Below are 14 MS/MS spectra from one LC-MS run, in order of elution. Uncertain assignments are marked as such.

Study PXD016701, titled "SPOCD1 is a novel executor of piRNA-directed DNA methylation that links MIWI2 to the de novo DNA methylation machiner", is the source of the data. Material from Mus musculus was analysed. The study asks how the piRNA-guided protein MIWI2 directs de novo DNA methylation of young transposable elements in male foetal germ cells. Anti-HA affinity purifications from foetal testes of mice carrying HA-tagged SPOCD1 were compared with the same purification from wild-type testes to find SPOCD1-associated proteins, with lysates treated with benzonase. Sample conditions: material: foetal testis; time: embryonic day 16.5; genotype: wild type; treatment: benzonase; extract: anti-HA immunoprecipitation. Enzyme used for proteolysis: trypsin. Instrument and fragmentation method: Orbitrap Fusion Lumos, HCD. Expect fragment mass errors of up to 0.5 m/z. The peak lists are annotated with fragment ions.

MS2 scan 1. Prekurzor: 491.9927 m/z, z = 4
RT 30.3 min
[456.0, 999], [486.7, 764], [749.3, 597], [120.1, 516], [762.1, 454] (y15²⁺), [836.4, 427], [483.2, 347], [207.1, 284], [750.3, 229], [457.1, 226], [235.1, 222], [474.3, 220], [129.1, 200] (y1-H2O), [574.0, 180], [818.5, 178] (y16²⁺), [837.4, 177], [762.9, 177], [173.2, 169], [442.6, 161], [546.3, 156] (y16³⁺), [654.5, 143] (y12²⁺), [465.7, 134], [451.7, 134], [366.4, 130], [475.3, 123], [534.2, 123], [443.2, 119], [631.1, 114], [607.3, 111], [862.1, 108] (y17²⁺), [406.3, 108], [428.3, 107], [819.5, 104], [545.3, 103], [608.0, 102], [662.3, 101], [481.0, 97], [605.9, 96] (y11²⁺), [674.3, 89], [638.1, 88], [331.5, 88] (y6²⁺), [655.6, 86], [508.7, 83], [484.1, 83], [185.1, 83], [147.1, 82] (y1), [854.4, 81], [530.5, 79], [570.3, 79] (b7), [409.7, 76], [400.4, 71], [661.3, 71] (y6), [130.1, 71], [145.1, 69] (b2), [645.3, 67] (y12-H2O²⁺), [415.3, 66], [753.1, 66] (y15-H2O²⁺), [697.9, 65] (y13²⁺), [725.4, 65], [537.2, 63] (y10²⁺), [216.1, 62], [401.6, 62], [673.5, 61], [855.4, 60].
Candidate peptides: {"GSPSLGASPHHSSTGEEKAK as its M+1 isotope": "very strong"}
Bonds covered: 10 of 19
Protein: Rab11 family-interacting protein 5 (Rab11fip5, Q8R361)
Protein positions: 479-498
Species: Mus musculus
Order taken from the database: G1-S2, G6-A7, H11-T14, G15-A19

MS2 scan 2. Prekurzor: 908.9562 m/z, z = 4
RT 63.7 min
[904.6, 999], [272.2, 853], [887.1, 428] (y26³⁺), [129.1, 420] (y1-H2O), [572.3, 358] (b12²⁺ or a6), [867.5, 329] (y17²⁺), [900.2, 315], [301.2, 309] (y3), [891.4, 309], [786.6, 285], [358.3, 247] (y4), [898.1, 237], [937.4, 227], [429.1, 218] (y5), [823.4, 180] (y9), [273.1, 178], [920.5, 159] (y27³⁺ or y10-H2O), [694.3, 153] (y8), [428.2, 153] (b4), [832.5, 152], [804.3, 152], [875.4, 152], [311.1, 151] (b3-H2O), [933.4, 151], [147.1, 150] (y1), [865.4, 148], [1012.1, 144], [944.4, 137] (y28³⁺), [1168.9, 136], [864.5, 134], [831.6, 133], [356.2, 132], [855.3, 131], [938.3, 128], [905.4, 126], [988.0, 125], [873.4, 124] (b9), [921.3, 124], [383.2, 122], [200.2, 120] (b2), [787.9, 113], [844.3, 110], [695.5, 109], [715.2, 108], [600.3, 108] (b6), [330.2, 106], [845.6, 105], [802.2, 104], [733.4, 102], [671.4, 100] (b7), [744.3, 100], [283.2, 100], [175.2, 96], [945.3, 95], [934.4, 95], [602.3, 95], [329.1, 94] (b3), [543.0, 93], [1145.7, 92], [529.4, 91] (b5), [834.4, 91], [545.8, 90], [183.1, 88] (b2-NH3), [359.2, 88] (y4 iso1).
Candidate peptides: {"KAEVTAAMATPARPGTTEDATERPLQDEPPAAGPGK as its M+1 isotope": "very strong"}
Bonds covered: 16 of 35
Protein: Zinc finger CCHC domain-containing protein 3 (Zcchc3, Q8BPK2)
Protein positions: 124-159
Species: Mus musculus
Order taken from the database: K1-A2, P11-D19, A20-D27, P29-A31, P34-G35

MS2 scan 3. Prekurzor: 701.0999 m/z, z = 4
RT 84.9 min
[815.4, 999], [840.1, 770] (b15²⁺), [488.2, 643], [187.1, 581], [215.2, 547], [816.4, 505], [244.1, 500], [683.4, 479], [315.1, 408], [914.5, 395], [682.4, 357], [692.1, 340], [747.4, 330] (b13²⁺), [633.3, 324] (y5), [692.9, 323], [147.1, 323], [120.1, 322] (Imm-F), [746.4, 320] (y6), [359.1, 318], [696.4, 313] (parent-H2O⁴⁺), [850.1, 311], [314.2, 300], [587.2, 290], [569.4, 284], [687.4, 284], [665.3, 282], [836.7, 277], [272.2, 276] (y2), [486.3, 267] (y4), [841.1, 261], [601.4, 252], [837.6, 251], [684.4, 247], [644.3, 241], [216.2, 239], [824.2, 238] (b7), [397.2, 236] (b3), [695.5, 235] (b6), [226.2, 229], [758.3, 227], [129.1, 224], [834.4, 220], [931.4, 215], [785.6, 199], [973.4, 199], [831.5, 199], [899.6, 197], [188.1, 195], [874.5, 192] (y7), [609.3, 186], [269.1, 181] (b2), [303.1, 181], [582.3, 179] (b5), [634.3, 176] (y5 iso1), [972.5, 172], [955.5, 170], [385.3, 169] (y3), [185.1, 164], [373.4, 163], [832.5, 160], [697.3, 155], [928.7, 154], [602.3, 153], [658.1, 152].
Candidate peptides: {"MHQGQLEIDKSPEGQFTQLM(ox)TLPR as its M+1 isotope": "very strong"}
Bonds covered: 13 of 23
Protein: Phosphatidate cytidylyltransferase, mitochondrial (Tamm41, Q3TUH1)
Protein positions: 230-253
Species: Mus musculus
Order taken from the database: M1-H2, G4-Q5, I8-E13, G14-Q15, F16-T17, P23-R24

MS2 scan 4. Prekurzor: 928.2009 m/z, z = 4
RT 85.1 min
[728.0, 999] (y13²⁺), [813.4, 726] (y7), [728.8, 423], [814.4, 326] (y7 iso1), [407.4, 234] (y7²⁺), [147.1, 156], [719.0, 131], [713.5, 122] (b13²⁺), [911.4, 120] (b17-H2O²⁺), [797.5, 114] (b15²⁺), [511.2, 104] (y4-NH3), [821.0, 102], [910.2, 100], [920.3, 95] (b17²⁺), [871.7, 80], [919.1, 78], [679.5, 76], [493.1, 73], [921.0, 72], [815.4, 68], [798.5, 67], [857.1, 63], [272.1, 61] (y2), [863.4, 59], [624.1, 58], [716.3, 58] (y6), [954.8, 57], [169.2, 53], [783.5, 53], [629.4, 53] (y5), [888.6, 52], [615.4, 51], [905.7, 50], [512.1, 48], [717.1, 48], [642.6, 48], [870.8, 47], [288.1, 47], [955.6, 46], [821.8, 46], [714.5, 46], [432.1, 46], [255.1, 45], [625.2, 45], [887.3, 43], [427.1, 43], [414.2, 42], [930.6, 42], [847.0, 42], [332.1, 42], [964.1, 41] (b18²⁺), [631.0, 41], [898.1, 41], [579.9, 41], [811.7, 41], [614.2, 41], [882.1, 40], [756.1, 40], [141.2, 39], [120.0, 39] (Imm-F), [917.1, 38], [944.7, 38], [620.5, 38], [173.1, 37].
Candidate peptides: {"VSHMGEDLENKGQPAFVSLSQPPC(cam)SSLPSTQQPR as its M+1 isotope": "strong"}
Bonds covered: 9 of 33
Protein: Spindle and centriole-associated protein 1 (Spice1, Q8C804)
Protein positions: 610-643
Species: Mus musculus
Order taken from the database: V1-Q13, P14-A15, F16-V17, L19-Q21, P22-L27, T30-Q32, P33-R34

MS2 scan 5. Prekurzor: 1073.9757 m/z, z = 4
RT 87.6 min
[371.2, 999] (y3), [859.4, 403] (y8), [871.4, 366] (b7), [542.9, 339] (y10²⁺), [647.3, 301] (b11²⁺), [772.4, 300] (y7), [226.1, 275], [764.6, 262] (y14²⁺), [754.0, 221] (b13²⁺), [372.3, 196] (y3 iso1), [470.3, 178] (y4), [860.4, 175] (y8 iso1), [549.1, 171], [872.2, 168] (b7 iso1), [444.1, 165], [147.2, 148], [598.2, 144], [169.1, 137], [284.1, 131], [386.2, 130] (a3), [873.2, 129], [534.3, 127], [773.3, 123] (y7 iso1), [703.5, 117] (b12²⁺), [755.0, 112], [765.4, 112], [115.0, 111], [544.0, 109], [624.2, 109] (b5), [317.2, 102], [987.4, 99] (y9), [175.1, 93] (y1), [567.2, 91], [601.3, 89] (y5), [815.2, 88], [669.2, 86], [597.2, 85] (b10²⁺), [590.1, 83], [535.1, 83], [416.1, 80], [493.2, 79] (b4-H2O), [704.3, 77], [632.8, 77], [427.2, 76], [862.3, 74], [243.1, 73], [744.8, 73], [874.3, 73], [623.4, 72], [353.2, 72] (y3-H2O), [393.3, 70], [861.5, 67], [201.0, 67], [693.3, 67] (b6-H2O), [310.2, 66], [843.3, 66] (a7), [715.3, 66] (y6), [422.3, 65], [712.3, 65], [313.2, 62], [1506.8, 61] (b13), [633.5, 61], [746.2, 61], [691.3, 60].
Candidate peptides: {"RC(cam)PPLSC(cam)PQPVLTPGDC(cam)C(cam)PQC(cam)PDAPADC(cam)PQSGNMVPVR as its M+2 isotope": "strong"}
Bonds covered: 16 of 37
Protein: Kielin/chordin-like protein (Kcp, Q3U492)
Protein positions: 640-677
Species: Mus musculus
Order taken from the database: R1-L5, S6-C7, P8-P10, P14-A24, P25-C28, P36-V37

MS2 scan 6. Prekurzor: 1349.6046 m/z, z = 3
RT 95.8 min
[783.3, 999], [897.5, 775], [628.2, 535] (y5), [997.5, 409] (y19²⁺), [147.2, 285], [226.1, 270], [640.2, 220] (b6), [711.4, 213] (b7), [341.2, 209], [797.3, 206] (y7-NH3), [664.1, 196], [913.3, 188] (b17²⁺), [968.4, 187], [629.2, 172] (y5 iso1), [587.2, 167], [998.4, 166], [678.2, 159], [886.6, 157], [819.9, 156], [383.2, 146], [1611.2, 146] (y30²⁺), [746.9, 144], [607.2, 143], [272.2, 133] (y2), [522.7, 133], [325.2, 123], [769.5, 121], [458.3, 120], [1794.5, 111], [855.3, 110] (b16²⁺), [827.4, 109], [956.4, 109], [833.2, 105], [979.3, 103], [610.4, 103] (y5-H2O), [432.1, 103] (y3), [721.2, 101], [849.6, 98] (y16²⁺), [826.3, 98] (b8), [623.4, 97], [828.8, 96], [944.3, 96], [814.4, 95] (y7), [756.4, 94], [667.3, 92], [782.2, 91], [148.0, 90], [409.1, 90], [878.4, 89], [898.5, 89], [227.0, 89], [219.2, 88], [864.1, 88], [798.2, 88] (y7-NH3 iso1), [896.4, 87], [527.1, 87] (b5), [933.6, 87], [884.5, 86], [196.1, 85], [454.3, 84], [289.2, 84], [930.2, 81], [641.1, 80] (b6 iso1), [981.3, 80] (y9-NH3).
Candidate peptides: {"ADPQDLADPQDRGDSQDMPSLPGTSDEPIPSGQ(deam)PVC(cam)PR": "weak", "ADPQDLADPQ(deam)DRGDSQDMPSLPGTSDEPIPSGQPVC(cam)PR": "very weak", "ADPQDLADPQDRGDSQ(deam)DMPSLPGTSDEPIPSGQPVC(cam)PR": "very weak"}

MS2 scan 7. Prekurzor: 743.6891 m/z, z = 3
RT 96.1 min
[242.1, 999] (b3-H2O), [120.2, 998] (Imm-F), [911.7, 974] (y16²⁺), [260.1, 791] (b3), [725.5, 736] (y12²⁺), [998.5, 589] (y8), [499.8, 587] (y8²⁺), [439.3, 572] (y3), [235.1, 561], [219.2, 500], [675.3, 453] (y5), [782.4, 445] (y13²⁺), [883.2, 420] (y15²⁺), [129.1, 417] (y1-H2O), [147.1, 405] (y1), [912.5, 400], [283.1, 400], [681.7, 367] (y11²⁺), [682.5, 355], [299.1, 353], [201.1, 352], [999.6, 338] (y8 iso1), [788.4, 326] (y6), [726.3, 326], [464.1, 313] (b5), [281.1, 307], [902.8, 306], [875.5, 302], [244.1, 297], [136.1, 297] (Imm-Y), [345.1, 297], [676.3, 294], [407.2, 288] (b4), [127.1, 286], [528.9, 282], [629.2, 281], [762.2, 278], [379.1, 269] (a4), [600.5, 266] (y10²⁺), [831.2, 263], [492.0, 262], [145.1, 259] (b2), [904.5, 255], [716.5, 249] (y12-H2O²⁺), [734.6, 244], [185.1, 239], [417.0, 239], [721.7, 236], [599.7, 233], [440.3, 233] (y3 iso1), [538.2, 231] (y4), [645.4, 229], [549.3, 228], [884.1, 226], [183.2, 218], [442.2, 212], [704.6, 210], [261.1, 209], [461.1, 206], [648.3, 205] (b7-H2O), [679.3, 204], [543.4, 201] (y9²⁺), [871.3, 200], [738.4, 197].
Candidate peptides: {"GSDFGSDISYNSPILHVYEK as its M+1 isotope": "very strong"}
Bonds covered: 15 of 19
Protein: Nik-related protein kinase (Nrk, Q9R0G8)
Protein positions: 1116-1135
Species: Mus musculus
Order taken from the database: G1-S2, S6-D7, P13-I14, Y18-E19

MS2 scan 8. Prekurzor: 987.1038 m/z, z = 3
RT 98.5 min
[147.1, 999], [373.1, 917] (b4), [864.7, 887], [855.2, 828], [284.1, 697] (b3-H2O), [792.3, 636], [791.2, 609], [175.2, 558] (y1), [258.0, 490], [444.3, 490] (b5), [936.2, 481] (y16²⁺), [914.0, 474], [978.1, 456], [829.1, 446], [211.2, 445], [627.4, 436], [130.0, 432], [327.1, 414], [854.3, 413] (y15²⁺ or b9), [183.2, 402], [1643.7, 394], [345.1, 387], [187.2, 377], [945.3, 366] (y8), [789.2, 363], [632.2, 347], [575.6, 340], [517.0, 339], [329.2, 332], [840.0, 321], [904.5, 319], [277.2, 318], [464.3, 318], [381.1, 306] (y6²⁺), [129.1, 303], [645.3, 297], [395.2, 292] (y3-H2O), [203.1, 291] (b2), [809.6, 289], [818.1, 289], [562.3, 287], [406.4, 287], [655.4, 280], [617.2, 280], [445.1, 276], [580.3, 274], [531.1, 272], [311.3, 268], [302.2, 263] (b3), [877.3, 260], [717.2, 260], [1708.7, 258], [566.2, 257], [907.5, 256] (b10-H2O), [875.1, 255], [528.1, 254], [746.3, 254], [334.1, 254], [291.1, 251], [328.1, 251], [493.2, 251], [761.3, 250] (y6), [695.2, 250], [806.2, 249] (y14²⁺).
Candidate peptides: {"DSVAAPLLSAYYPDC(cam)VGM(ox)SPSC(cam)TSTHR as its M+1 isotope": "strong"}
Bonds covered: 9 of 26
Protein: Lysine-specific histone demethylase 1B (Kdm1b, Q8CIG3)
Protein positions: 213-239
Species: Mus musculus
Order taken from the database: D1-S2, P6-Y11, Y12-P13, D14-S19, P20-S21, C22-H26

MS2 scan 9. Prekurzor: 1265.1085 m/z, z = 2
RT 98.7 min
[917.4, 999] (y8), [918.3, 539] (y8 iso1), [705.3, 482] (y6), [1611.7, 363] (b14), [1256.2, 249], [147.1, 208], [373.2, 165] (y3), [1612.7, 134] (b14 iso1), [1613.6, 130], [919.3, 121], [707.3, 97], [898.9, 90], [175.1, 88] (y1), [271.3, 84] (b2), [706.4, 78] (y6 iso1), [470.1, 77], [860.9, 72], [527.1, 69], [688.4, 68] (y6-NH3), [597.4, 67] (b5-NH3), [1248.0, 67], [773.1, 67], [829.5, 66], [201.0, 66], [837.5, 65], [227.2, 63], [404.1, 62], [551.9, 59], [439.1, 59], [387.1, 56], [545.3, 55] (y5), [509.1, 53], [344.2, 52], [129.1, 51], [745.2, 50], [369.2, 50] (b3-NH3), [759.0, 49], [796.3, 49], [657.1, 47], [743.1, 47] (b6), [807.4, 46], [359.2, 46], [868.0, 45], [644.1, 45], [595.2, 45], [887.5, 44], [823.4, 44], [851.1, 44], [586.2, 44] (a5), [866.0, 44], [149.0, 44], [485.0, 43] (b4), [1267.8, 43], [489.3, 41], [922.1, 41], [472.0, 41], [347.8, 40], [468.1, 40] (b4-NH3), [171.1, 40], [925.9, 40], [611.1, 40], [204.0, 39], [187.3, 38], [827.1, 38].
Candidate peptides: {"NRDVEETLLQVAQDPDC(cam)GDVVR as its M+1 isotope": "strong"}
Bonds covered: 8 of 21
Protein: Phosphatidate cytidylyltransferase, mitochondrial (Tamm41, Q3TUH1)
Protein positions: 269-290
Species: Mus musculus
Order taken from the database: N1-R2, D3-V4, T7-D14, P15-D16, G18-D19

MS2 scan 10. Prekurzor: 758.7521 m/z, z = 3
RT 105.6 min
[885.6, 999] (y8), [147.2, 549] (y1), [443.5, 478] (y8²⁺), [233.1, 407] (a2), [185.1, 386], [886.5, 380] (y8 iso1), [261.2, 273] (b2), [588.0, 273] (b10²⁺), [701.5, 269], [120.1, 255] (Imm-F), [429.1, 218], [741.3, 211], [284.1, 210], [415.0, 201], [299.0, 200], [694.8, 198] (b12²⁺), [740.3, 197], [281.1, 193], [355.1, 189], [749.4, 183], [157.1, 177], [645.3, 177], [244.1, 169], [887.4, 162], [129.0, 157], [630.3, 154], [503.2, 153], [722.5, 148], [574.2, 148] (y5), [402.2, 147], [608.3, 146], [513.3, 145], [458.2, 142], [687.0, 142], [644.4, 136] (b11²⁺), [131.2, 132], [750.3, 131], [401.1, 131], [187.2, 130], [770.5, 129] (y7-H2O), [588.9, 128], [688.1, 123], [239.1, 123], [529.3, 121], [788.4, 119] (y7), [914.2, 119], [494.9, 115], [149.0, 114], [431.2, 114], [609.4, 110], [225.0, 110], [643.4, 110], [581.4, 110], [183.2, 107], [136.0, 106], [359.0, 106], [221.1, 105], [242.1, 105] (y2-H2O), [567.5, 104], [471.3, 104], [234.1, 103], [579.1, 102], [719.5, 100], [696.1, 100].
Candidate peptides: {"FIEQKGDLQDLTPTINSLIK as its M+1 isotope": "very strong"}
Bonds covered: 7 of 19
Protein: eIF-2-alpha kinase GCN2 (Eif2ak4, Q9QZ05)
Protein positions: 1259-1278
Species: Mus musculus
Order taken from the database: F1-I2, E3-D10, T14-I15, N16-I19

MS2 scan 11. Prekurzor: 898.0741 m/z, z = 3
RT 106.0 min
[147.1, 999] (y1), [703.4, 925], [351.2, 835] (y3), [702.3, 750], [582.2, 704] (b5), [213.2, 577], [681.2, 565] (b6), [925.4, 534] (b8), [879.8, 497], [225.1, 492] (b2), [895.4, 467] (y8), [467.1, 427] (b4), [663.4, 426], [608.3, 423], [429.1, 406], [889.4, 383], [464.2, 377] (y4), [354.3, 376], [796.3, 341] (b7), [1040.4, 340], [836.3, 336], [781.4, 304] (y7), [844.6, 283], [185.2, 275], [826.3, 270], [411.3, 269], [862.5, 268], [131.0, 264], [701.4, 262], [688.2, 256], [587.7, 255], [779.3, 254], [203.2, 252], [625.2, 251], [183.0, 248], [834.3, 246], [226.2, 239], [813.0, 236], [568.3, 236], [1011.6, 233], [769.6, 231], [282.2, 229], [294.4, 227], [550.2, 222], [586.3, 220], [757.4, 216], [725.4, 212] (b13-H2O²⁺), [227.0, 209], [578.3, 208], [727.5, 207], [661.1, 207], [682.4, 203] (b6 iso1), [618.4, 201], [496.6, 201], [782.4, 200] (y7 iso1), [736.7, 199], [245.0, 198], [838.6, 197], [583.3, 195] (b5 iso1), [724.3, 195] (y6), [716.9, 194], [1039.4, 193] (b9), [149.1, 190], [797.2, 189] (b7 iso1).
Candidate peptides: {"SHELDVDENPDSEVDDNGFLLGFK as its M+1 isotope": "very strong"}
Bonds covered: 13 of 23
Protein: Trimethylguanosine synthase (Tgs1, Q923W1)
Protein positions: 420-443
Species: Mus musculus
Order taken from the database: S1-H2, E3-L4, P10-D16, F19-L20, G22-F23

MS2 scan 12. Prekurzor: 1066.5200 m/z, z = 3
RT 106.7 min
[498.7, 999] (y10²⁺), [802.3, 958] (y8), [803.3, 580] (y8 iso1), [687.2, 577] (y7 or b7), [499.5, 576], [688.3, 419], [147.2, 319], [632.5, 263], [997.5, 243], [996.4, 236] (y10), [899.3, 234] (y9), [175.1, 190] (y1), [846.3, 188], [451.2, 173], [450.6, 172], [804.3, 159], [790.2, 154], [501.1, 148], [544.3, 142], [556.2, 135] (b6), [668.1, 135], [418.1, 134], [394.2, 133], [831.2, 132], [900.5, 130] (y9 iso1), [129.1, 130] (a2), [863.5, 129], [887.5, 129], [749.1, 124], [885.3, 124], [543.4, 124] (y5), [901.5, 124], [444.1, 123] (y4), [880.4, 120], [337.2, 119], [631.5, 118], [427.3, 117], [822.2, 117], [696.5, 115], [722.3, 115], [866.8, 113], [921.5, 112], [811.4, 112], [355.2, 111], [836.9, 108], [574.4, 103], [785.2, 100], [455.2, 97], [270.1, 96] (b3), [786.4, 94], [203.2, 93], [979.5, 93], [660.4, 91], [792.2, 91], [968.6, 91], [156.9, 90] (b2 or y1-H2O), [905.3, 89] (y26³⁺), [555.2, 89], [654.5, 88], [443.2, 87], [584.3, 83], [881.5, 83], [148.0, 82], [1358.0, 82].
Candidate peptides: {"GVLSQAMVMC(cam)ASSPEKVEILAPPN(deam)GSVPGDR": "weak"}

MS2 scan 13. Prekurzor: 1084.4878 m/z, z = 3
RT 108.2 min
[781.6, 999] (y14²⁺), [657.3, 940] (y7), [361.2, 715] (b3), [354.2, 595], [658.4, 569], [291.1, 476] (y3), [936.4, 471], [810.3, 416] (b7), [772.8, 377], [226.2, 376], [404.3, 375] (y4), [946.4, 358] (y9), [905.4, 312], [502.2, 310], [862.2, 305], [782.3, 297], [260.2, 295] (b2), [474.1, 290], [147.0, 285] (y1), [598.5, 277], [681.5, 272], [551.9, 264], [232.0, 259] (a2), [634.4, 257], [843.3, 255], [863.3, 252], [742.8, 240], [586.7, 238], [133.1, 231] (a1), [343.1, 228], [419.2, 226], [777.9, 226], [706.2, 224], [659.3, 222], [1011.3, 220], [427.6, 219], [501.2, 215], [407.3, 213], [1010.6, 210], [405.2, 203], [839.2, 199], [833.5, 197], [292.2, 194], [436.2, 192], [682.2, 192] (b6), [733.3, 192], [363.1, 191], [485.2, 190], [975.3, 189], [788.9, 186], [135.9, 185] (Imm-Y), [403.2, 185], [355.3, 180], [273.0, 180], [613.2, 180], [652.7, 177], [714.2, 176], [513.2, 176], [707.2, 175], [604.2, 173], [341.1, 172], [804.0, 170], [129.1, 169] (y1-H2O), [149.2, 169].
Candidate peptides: {"C(cam)VTYTGQYQSDC(cam)LLPQQFDC(cam)EPGVLGSK as its M+1 isotope": "strong"}
Bonds covered: 10 of 27
Protein: Tripartite motif-containing protein 26 (Trim26, Q99PN3)
Protein positions: 340-367
Species: Mus musculus
Order taken from the database: C1-V2, Y4-G6, Y8-L14, P15-D19, C20-E21, P22-V24, G26-S27

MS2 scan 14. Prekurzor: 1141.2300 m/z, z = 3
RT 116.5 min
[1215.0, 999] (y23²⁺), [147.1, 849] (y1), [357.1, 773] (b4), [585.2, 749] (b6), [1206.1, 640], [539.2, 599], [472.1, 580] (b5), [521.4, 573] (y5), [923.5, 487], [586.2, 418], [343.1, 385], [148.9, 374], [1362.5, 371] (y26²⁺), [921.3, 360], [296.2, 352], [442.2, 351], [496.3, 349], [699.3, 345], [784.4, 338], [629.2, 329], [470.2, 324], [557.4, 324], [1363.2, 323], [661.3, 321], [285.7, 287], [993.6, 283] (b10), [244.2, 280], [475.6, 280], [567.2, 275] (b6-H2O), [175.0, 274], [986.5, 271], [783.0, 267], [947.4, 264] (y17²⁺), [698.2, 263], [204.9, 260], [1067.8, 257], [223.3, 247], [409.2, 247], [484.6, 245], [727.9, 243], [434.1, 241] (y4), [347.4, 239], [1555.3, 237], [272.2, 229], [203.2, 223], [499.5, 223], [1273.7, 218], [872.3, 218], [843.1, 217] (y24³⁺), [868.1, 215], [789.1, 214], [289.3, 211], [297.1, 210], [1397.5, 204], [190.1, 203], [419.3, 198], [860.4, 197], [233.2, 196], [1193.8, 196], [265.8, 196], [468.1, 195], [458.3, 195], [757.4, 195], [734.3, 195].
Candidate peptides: {"DAGLDLLPVVPPANGVEGVRVDQDDDQDSSSLK as its M+1 isotope": "moderate", "DAGLDLLPVVPPAN(deam)GVEGVRVDQDDDQDSSSLK": "very weak"}
Protein: RING finger protein 214 (Rnf214, Q8BFU3)
Protein positions: 166-198
Species: Mus musculus